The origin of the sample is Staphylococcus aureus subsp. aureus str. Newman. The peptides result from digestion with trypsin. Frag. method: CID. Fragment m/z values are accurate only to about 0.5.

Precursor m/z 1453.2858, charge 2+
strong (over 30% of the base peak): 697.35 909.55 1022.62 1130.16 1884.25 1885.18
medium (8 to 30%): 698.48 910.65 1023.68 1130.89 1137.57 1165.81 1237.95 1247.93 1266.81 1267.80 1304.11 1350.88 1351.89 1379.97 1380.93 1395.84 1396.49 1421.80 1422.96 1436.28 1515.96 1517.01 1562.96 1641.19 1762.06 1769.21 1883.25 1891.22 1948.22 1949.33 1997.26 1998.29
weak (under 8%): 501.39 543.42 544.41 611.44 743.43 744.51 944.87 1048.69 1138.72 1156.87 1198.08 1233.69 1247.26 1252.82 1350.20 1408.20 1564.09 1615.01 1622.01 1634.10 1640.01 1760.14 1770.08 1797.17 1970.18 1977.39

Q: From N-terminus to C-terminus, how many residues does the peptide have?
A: Peptide length = 26 residues.

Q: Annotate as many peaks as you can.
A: y_4 501.39, y_6 +PV 697.35, y_8 +PD 909.55, y_9 +I 1022.62, y_10 +D 1137.57, y_11 +E 1266.81, y_12 +I 1379.97, y_13 +K[Label:13C(6)15N(2)] 1515.96, y_14 +V 1615.01, y_15 +F 1762.06, y_16 +E 1891.22, y_17 +G 1948.22, y_20^2 +PLT 1130.16, y_21^2 +A 1165.81, y_22^2 +Y 1247.26, y_23^2 +I 1304.11, y_25^2 +IA 1395.84, b_15 1640.01, b_16 +E 1769.21, b_17 +D 1884.25, b_18 +I 1997.26, y_21-H2O^2 1156.87, b_15-H2O 1622.01, y_6 M+1 698.48, y_8 M+1 910.65, y_9 M+1 1023.68, y_10 M+1 1138.72, y_11 M+1 1267.80, y_12 M+1 1380.93, y_13 M+1 1517.01, b_16 M+1 1770.08, b_17 M+1 1885.18, y_17 M+1 1949.33, b_18 M+1 1998.29

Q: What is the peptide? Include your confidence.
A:
#1 DIAIYAPLTGEFVK[Label:13C(6)15N(2)]IEDIPDPVFAQK[Label:13C(6)15N(2)]	0.99

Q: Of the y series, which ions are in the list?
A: y4, y6, y8, y9, y10, y11, y12, y13, y14, y15, y16, y17, y20, y21, y22, y23 and y25.

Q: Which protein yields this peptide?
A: PTS system glucose-specific EIIA component (crr, Q93P61), residues 15 to 40; it is shared, with other genes numbering 1.